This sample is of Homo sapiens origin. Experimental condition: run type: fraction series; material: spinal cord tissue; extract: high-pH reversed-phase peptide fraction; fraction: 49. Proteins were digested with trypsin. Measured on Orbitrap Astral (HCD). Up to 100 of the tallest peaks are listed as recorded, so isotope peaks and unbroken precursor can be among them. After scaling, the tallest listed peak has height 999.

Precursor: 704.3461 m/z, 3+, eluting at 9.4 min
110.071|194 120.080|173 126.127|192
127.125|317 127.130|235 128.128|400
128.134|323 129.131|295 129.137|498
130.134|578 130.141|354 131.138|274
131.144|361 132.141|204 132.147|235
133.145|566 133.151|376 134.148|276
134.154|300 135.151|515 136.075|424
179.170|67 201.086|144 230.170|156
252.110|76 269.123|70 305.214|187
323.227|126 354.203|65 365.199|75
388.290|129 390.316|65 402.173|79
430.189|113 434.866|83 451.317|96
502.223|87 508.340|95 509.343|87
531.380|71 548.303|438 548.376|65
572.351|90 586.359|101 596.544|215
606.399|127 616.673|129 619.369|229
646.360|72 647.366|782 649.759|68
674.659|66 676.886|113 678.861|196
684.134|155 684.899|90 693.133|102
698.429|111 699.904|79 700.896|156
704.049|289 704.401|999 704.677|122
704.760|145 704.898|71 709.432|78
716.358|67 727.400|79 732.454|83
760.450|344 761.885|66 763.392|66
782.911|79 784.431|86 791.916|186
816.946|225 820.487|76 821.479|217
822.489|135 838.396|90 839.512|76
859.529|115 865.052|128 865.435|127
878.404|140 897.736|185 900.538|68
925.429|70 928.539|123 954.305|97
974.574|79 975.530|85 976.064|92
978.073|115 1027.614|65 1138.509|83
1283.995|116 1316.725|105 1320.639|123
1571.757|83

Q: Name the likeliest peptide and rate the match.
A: [+304.2071]-ENVLVETLNHEM[+15.9949]YEA (0.99)

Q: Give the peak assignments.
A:
imm(H)	110.071
reporter	126.127
reporter	127.125
reporter	127.130
reporter	128.128
reporter	128.134
reporter	129.131
reporter	129.137
reporter	130.134
reporter	130.141
reporter	131.138
reporter	131.144
reporter	132.141
reporter	132.147
reporter	133.145
reporter	133.151
reporter	134.148
reporter	134.154
reporter	135.151
imm(Y)	136.075
y2-H2O	201.086
tag ion	305.214
b2	548.303
a3	619.369
b3	647.366
b10++	727.400
a4	732.454
b4	760.450
b11-H2O++	782.911
b11++	791.916
b5	859.529
b12++	865.435
b9	1316.725

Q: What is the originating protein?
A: Amine oxidase [flavin-containing] B (MAOB, P27338), residues 243 to 257.

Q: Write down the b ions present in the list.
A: b2, b3, b4, b5, b9, b10, b11 and b12.

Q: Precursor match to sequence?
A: Since the calculated m/z is 704.3477, the error works out to -2.3 ppm.